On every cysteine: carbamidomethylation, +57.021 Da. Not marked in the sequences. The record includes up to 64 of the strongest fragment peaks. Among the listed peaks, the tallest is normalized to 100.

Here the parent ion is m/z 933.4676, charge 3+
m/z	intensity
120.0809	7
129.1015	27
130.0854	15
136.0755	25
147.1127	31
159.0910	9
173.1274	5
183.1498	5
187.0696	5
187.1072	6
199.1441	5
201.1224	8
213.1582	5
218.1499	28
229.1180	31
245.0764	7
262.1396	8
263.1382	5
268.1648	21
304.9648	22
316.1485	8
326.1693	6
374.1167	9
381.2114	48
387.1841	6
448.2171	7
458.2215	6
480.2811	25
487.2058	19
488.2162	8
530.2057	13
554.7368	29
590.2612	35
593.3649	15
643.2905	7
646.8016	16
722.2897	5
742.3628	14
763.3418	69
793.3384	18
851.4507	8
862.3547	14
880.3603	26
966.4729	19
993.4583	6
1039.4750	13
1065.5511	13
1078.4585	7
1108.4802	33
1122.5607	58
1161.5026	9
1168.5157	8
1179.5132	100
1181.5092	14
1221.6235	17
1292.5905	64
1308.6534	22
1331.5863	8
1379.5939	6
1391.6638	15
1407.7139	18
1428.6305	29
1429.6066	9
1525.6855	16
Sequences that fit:
* KGEDEYASIDAIVVSVGVDEEIVYAK | 99%
Formula: C124H196N28O45
Calculated monoisotopic mass: 2797.3909 Da
Precursor error: -3.6 ppm
Explained intensity: 72%
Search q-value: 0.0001
Residues the ladder does not order: K1-Y6
Annotated peaks: 1179.5132 b11; 1292.5905 b12; 1122.5607 y10; 381.2114 y3; 590.2612 b11++; 1108.4802 b10; 229.1180 int(ID); 147.1127 y1; 554.7368 b10++; 218.1499 y2; 129.1015 y1-H2O; 880.3603 b8; 136.0755 Y immonium; 480.2811 y4; 1308.6534 y12; 966.4729 y8; 1407.7139 y13; 793.3384 b7; 1221.6235 y11; 646.8016 b12++; 593.3649 y5; 130.0854 y1-NH3; 1391.6638 b13; 862.3547 b8-H2O; 1065.5511 y9; 374.1167 int(EDE); 1161.5026 b11-H2O; 201.1224 y2-NH3; 316.1485 int(SID); 488.2162 b9-H2O++; 851.4507 y7; 245.0764 int(ED); 387.1841 int(ASID); 187.1072 int(VS); 993.4583 b9; 187.0696 int(GE); 213.1582 int(IV); 199.1441 int(VV); 722.2897 b6; 263.1382 int(VY)

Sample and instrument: Sample: Mus musculus. Sample conditions: material: male germ cells; fraction: fraction 2. Peptides were produced with trypsin as the protease. Instrument used: Q Exactive HF. Fragmentation used: HCD.